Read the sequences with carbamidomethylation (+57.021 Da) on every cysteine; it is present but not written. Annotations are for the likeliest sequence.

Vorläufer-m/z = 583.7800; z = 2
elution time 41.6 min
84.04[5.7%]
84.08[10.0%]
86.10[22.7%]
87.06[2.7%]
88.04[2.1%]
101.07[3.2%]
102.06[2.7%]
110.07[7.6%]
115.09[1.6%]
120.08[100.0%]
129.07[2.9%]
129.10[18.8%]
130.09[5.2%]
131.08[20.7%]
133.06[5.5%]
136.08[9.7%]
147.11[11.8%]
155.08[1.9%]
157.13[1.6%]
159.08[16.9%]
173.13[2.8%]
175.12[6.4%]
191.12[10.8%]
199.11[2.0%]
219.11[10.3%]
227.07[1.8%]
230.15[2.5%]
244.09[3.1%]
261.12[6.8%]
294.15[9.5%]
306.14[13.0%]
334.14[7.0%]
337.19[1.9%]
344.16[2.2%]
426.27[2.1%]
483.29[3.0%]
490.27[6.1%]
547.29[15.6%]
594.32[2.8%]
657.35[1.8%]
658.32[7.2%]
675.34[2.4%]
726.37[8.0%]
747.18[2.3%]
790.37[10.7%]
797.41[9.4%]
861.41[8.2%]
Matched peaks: 147.11 [y1+], 294.15 [y2+], 490.27 [y4+], 547.29 [y5+], 675.34 [y6+], 790.37 [y7+], 861.41 [y8+], 159.08 [b2+], 306.14 [b3+], 129.10 [y1-H2O+], 130.09 [y1-NH3+], 230.15 [y2-CH4SO+], 426.27 [y4-CH4SO+], 483.29 [y5-CH4SO+], 658.32 [y6-NH3+], 726.37 [y7-CH4SO+], 797.41 [y8-CH4SO+], 131.08 [a2+], 155.08 [internal GP], 191.12 [internal AF-CO], 219.11 [internal AF], 244.09 [internal DQ], 334.14 [internal FAD], 344.16 [internal PVM(ox)], 84.04 [imm(Q-NH3)], 84.08 [imm(K-NH3)], 88.04 [imm(D)], 101.07 [imm(Q)], 120.08 [imm(F)]
Suggested sequence: SAFADQGPVM(ox)K
How sure: 0.99
PTMs: oxidation on M10; Formula: C50H79N13O17S; Explained intensity: 79%

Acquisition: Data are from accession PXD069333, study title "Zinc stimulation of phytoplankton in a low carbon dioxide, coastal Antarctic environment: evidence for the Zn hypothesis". Proteolysis was carried out with trypsin. Note that the instrument was Orbitrap Fusion.